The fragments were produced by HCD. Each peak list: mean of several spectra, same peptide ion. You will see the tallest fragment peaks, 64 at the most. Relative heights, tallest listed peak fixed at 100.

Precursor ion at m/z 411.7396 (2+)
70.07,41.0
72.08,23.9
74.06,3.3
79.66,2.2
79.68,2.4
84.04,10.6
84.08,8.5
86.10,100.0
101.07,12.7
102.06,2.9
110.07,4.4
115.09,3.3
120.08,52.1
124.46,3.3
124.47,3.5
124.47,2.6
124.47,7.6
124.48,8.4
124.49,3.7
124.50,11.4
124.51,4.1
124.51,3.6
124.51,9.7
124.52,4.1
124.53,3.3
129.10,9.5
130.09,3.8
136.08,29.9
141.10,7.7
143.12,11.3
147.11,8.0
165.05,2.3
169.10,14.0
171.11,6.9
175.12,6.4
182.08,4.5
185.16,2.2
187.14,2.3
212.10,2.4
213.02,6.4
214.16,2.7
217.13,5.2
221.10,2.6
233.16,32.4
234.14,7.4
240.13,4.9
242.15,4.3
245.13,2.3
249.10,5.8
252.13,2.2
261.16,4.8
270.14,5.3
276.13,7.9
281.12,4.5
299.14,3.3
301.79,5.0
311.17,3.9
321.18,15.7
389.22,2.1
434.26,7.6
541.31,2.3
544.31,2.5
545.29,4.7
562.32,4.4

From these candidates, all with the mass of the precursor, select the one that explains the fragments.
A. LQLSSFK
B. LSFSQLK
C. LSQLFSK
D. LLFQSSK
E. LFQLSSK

Choice E, LFQLSSK.

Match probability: 0.99
Fragment assignments: 86.10 -> imm L/I | 120.08 -> imm F | 233.16 -> a2 | 321.18 -> y3 | 101.07 -> imm Q | 84.04 -> imm Q-NH3 | 129.10 -> y1-H2O | 84.08 -> imm K-NH3 | 147.11 -> y1 | 276.13 -> int FQ | 434.26 -> y4 | 234.14 -> y2 | 261.16 -> b2 | 545.29 -> y5-NH3 | 562.32 -> y5 | 242.15 -> int QL | 130.09 -> y1-NH3 | 214.16 -> int QL-CO | 544.31 -> y5-H2O | 389.22 -> b3